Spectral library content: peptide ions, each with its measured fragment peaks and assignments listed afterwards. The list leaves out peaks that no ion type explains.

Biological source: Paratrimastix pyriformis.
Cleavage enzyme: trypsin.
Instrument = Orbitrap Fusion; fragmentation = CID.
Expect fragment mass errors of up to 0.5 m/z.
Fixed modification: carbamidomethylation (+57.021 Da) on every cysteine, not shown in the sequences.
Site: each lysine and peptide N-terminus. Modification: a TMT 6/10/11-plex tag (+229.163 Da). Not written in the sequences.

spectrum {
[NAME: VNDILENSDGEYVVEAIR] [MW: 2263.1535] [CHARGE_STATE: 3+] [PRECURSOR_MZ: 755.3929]
m/e  Int.  label
288.3  10  y2
359.3  16  y3
488.3  45  y4
489.3  11  y4 M+1
557.9  36  b8²⁺
587.3  59  y5
588.4  22  y5 M+1
606.2  5  b9-H2O²⁺
615.2  10  b9²⁺
644.0  11  b10²⁺
671.3  41  b4
672.4  14  b4 M+1
676.8  9  y12²⁺
686.3  45  y6
687.4  20  y6 M+1
708.8  17  b11²⁺
740.8  8  y13²⁺
784.4  40  b5
785.5  17  b5 M+1
790.2  45  b12²⁺
839.7  100  b13²⁺
849.4  36  y7
880.0  6  b14-H2O²⁺
889.3  72  b14²⁺
913.5  41  b6
914.6  18  b6 M+1
953.9  28  b15²⁺
978.6  9  y8
989.3  53  b16²⁺
1027.5  10  b7
1028.5  8  b7 M+1
1035.5  17  y9
1046.0  69  b17²⁺
1150.6  9  y10
1415.7  5  b11
}
Probability correct: 0.99